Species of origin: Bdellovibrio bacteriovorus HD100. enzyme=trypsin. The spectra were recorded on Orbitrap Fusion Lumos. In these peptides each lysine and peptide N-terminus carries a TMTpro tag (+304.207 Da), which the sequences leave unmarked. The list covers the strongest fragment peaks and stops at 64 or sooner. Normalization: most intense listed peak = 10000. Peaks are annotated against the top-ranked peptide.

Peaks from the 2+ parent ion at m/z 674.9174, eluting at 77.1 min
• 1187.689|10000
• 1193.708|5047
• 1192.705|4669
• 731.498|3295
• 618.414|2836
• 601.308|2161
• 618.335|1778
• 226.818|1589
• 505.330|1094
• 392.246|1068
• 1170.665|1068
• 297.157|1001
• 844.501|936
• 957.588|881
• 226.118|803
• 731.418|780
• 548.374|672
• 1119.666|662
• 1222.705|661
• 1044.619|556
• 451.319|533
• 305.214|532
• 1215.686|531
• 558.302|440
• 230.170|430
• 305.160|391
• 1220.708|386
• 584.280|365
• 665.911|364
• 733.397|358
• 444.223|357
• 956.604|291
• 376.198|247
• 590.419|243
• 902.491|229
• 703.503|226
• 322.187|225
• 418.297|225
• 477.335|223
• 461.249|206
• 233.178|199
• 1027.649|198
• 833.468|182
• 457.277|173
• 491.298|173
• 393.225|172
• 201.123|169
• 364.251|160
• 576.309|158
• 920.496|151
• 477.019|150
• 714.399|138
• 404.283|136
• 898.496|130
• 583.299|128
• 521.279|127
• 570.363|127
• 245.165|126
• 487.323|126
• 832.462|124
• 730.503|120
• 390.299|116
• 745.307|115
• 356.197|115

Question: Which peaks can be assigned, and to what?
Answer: y2+ +FR = 322.19, y3+ +A = 393.23, y4+ +Q = 521.28, y5+ +P = 618.34, y6+ +I = 731.42, y7+ +I = 844.50, y8+ +I = 957.59, b1+ +S = 392.25, b2+ +I = 505.33, b3+ +I = 618.41, b4+ +I = 731.50, b6+ +PQ = 956.60, b7+ +A = 1027.65, y2-NH3+ = 305.16, y3-NH3+ = 376.20, y5-NH3+ = 601.31, y6-NH3+ = 714.40, b2-H2O+ = 487.32, a1+ = 364.25, a2+ = 477.34, a3+ = 590.42, a4+ = 703.50, prec-H2O++ = 665.91, int. PQA = 297.16, int. PQAF = 444.22, cleaved tag = 305.21

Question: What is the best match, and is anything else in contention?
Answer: SIIIPQAFR
Est. probability: 99%
Alternative assignments: none in contention

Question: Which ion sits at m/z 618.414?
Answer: m/z: 618.414 | Ion: b3+ | Description: the first 3 residues (SII), charge 1+

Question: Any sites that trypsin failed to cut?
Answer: No, none.

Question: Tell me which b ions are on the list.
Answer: b1, b2, b3, b4, b6 and b7.